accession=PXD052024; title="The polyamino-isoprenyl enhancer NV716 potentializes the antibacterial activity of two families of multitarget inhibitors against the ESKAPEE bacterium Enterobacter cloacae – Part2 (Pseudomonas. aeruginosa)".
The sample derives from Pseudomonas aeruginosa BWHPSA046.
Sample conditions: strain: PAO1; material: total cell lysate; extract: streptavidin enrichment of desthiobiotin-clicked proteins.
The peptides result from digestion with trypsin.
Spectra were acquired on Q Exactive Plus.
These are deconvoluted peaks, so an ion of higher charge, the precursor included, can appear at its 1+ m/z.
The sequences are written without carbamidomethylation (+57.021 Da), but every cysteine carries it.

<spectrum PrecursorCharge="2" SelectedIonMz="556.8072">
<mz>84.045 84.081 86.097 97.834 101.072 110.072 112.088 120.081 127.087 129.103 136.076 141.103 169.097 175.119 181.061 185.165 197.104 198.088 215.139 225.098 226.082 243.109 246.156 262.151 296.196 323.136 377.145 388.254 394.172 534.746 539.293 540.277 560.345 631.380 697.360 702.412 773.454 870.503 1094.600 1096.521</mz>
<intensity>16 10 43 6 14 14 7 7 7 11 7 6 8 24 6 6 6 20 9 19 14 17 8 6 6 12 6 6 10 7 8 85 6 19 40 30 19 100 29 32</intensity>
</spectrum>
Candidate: QNPAAAATGLAK
Confidence: secure
PTMs: none | Molecular formula: C47H81N15O16 | Theoretical neutral mass: 1111.5986 Da | Precursor mass error: +1.1 ppm | Intensity explained: 51% | Cleavages seen: 6 of 11 | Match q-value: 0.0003
Annotated peaks: 870.503 y10, 86.097 immonium L/I, 702.412 y8, 631.380 y7, 773.454 y9, 225.098 b2-H2O, 243.109 b2, 84.045 immonium Q-NH3, 101.072 a1, 226.082 b2-NH3, 323.136 b3-NH3, 129.103 y1-H2O, 84.081 immonium K-NH3, 394.172 b4-NH3, 169.097 PA internal, 560.345 y6, 141.103 PA-CO internal, 388.254 y4